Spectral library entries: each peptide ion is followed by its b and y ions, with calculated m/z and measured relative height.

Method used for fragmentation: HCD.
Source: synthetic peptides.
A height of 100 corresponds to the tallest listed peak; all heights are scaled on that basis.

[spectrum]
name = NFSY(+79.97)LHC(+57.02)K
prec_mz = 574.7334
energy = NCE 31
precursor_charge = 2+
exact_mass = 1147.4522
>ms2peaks
m=147.113 i=11 "y1"
m=262.119 i=16 "b2"
m=307.143 i=24 "y2"
m=349.151 i=2 "b3"
m=400.662 i=2 "y5^2"
m=444.202 i=23 "y3"
m=517.712 i=28 "y7^2"
m=557.286 i=12 "y4"
m=800.316 i=25 "y5"
m=887.348 i=100 "y6"
m=1034.417 i=7 "y7"

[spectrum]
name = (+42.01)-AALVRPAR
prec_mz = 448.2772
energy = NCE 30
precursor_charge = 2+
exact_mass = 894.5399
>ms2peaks
m=175.119 i=100 "y1"
m=185.092 i=71 "b2"
m=250.159 i=6 "y4^2"
m=298.176 i=93 "b3"
m=299.693 i=16 "y5^2"
m=343.209 i=95 "y3"
m=356.235 i=25 "y6^2"
m=391.753 i=37 "y7^2"
m=397.245 i=18 "b4"
m=499.310 i=12 "y4"
m=553.346 i=43 "b5"
m=598.378 i=20 "y5"
m=711.462 i=6 "y6"
m=721.436 i=65 "b7"
m=782.500 i=6 "y7"

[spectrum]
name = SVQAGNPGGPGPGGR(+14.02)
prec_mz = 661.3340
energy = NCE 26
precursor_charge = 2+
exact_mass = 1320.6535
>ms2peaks
m=187.108 i=6 "b2"
m=315.166 i=17 "b3"
m=383.204 i=9 "y9^2"
m=386.203 i=10 "b4"
m=400.230 i=4 "y4"
m=440.225 i=2 "y10^2"
m=443.225 i=5 "b5"
m=457.252 i=1 "y5"
m=504.254 i=3 "y12^2"
m=554.305 i=14 "y6"
m=557.268 i=15 "b6"
m=568.284 i=26 "y13^2"
m=611.326 i=9 "y7"
m=654.321 i=1 "b7"
m=668.347 i=6 "y8"
m=711.342 i=2 "b8"
m=765.400 i=100 "y9"
m=768.363 i=3 "b9"
m=879.443 i=11 "y10"
m=936.465 i=23 "y11"
m=1007.502 i=19 "y12"
m=1135.560 i=3 "y13"

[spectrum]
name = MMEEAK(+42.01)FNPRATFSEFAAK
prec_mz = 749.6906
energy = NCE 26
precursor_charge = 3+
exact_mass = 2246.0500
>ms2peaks
m=147.113 i=5 "y1"
m=218.150 i=5 "y2"
m=263.088 i=21 "b2"
m=289.187 i=2 "y3"
m=392.131 i=8 "b3"
m=436.255 i=3 "y4"
m=521.173 i=3 "b4"
m=592.211 i=1 "b5"
m=612.822 i=13 "y11^2"
m=669.844 i=15 "y12^2"
m=743.378 i=32 "y13^2"
m=828.431 i=25 "y14^2"
m=863.949 i=37 "y15^2"
m=928.471 i=45 "y16^2"
m=971.483 i=3 "y9"
m=992.992 i=100 "y17^2"
m=1058.512 i=27 "y18^2"

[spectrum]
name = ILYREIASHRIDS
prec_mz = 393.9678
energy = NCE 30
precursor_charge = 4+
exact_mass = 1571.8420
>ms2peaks
m=106.050 i=20 "y1"
m=221.077 i=9 "y2"
m=227.175 i=9 "b2"
m=314.164 i=42 "y5^2"
m=338.195 i=2 "b5^2"
m=357.680 i=27 "y6^2"
m=393.199 i=10 "y7^2"
m=395.211 i=3 "y10^3"
m=449.565 i=63 "y11^3"
m=487.260 i=100 "y12^3"
m=490.262 i=44 "y4"
m=592.313 i=18 "y10^2"
m=620.352 i=2 "b10^2"
m=627.321 i=60 "y5"
m=673.844 i=50 "y11^2"
m=675.382 i=32 "b5"
m=714.353 i=72 "y6"
m=785.390 i=29 "y7"

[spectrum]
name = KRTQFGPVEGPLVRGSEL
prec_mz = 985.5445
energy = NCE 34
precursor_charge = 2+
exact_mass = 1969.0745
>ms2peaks
m=132.102 i=1 "y1"
m=285.203 i=21 "b2"
m=386.251 i=11 "b3"
m=514.310 i=11 "b4"
m=550.796 i=7 "b10^2"
m=561.299 i=12 "y5"
m=599.322 i=13 "b11^2"
m=655.864 i=18 "b12^2"
m=660.367 i=6 "y6"
m=661.378 i=15 "b5"
m=705.399 i=12 "b13^2"
m=718.399 i=13 "b6"
m=783.449 i=43 "b14^2"
m=811.960 i=6 "b15^2"
m=815.452 i=3 "b7"
m=855.476 i=6 "b16^2"
m=870.504 i=10 "y8"
m=914.521 i=14 "b8"
m=919.997 i=54 "b17^2"
m=921.497 i=25 "y17^2"
m=927.526 i=100 "y9"
m=1043.563 i=62 "b9"
m=1056.568 i=12 "y10"
m=1100.585 i=11 "b10"
m=1155.637 i=3 "y11"
m=1252.690 i=17 "y12"
m=1309.711 i=29 "y13"
m=1310.722 i=13 "b12"
m=1409.790 i=3 "b13"
m=1456.779 i=11 "y14"

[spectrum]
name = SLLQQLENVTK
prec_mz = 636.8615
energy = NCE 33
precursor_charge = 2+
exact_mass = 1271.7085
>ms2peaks
m=147.113 i=14 "y1"
m=201.123 i=100 "b2"
m=248.160 i=27 "y2"
m=314.207 i=22 "b3"
m=347.229 i=8 "y3"
m=352.203 i=2 "y6^2"
m=442.266 i=6 "b4"
m=461.272 i=28 "y4"
m=480.261 i=6 "y8^2"
m=536.803 i=9 "y9^2"
m=570.325 i=4 "b5"
m=590.314 i=35 "y5"
m=683.409 i=2 "b6"
m=703.398 i=47 "y6"
m=831.457 i=61 "y7"
m=926.494 i=2 "b8"
m=959.516 i=42 "y8"
m=1072.600 i=30 "y9"

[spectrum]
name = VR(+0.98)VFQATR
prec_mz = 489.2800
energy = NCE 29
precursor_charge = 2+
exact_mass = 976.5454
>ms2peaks
m=175.119 i=3 "y1"
m=257.161 i=20 "b2"
m=276.167 i=3 "y2"
m=311.669 i=3 "y5^2"
m=347.204 i=8 "y3"
m=356.229 i=5 "b3"
m=361.203 i=5 "y6^2"
m=439.746 i=2 "y7^2"
m=475.262 i=18 "y4"
m=622.331 i=55 "y5"
m=721.399 i=100 "y6"
m=878.484 i=3 "y7"

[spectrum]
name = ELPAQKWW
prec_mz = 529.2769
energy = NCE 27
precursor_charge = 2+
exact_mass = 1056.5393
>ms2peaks
m=205.097 i=6 "y1"
m=243.134 i=6 "b2"
m=391.176 i=2 "y2"
m=408.214 i=100 "y6^2"
m=464.756 i=1 "y7^2"
m=519.271 i=4 "y3"
m=647.330 i=5 "y4"
m=718.367 i=5 "y5"
m=815.420 i=24 "y6"
m=853.457 i=2 "b7"

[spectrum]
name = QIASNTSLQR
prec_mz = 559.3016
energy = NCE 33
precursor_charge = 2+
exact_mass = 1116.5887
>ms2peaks
m=175.119 i=15 "y1"
m=242.150 i=17 "b2"
m=303.178 i=10 "y2"
m=313.187 i=5 "b3"
m=403.212 i=2 "y7^2"
m=416.262 i=9 "y3"
m=503.294 i=24 "y4"
m=604.341 i=28 "y5"
m=718.384 i=27 "y6"
m=805.416 i=40 "y7"
m=876.453 i=100 "y8"
m=989.537 i=5 "y9"

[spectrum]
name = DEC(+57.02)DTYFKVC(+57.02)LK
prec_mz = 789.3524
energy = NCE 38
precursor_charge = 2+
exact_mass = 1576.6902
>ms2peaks
m=147.113 i=41 "y1"
m=245.077 i=61 "b2"
m=260.197 i=33 "y2"
m=397.733 i=3 "y6^2"
m=405.107 i=26 "b3"
m=420.228 i=100 "y3"
m=479.265 i=3 "y7^2"
m=519.296 i=62 "y4"
m=520.134 i=8 "b4"
m=529.789 i=3 "y8^2"
m=587.302 i=2 "y9^2"
m=621.182 i=14 "b5"
m=647.391 i=42 "y5"
m=667.318 i=5 "y10^2"
m=784.245 i=5 "b6"
m=794.459 i=42 "y6"
m=931.314 i=3 "b7"
m=957.523 i=21 "y7"
m=1058.570 i=13 "y8"
m=1158.477 i=4 "b9"
m=1173.597 i=11 "y9"
m=1333.628 i=3 "y10"

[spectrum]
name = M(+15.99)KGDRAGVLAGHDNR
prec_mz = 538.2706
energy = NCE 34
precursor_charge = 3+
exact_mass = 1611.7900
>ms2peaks
m=175.119 i=5 "y1"
m=271.128 i=17 "y4^2"
m=276.138 i=3 "b2"
m=289.162 i=62 "y2"
m=299.638 i=17 "y5^2"
m=335.157 i=16 "y6^2"
m=366.677 i=3 "b7^2"
m=391.699 i=13 "y7^2"
m=404.189 i=11 "y3"
m=416.211 i=14 "b8^2"
m=472.753 i=13 "b9^2"
m=505.262 i=2 "y10^2"
m=508.271 i=13 "b10^2"
m=536.782 i=3 "b11^2"
m=541.248 i=11 "y4"
m=583.313 i=8 "y11^2"
m=598.269 i=38 "y5"
m=605.311 i=3 "b12^2"
m=640.826 i=5 "y12^2"
m=662.825 i=21 "b13^2"
m=669.337 i=100 "y13^2"
m=732.346 i=5 "b7"
m=733.385 i=16 "y14^2"
m=782.390 i=11 "y7"
m=831.414 i=11 "b8"
m=944.498 i=5 "b9"
m=1015.535 i=3 "b10"
m=1072.557 i=3 "b11"